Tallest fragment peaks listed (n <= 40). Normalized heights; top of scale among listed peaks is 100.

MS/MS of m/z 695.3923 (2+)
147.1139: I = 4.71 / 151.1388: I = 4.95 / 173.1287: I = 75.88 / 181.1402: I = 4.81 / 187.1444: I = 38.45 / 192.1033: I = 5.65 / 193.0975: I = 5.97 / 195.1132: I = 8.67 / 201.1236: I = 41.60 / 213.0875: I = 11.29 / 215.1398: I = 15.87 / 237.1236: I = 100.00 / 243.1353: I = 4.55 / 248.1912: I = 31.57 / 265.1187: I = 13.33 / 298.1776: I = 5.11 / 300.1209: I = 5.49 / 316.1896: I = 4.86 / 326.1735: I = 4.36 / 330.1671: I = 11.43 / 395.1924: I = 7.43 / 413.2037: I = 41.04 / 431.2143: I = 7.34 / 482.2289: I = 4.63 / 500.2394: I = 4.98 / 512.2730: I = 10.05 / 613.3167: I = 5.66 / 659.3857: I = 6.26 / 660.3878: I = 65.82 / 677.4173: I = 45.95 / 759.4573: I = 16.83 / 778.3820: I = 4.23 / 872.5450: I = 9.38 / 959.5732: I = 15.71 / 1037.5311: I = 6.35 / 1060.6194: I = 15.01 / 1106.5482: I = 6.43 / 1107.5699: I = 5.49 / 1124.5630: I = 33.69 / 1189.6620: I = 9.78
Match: SLETSLVPLSDPK(+4)
Assignment confidence: 0.99
Other candidates: -
Chemical formula: C61H100[2H]4N14O22 | Theoretical neutral mass: 1388.7701 Da | Precursor error: -0.0 ppm | Share of listed intensity explained: 55% | Cleavages seen: 8 of 12 | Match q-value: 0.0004 | From protein: Galactokinase (GALK1, P51570) | Protein's organism: Homo sapiens | Measured neutral mass: 1388.770 Da | Order taken from the database: S1-L2, P8-D11
Fragment matches:
ion	m/z
y1	151.14
a2	173.13
b2	201.12
internal-DP	213.09
internal-LE-CO	215.14
internal-LE	243.14
y2	248.19
internal-PLS	298.18
internal-SDP	300.12
b3	330.17
b4-H2O	413.20
b4	431.21
b5-H2O	500.24
b6-H2O	613.32
y6	660.39
y7	759.46
y8	872.55
y9	959.57
y10	1060.62
y11	1189.66

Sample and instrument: In terms of species, the sample is from Homo sapiens. The study asks how cells tolerate RNA damage caused by the chemotherapeutic nucleoside analogue azacytidine, and identifies RNF25 as a resistance factor and GCN1/GCN2 as mediators of the integrated stress response. Triple-SILAC-labelled HAP1 cells of different genotypes (control AAVS, RNF25, GCN1 or GCN2 knockout) were treated with cytidine or azacytidine for 4 hours. Labels were pooled, and ubiquitylome (diGly) and phosphoproteome enrichments were analysed. Conditions of this sample: strain: HAP1; material: cells; dose: 5 µM; time: 4 hours; extract: diGly (ubiquitin remnant) peptide enrichment. Digestion: trypsin. Setup: Q Exactive Plus, HCD.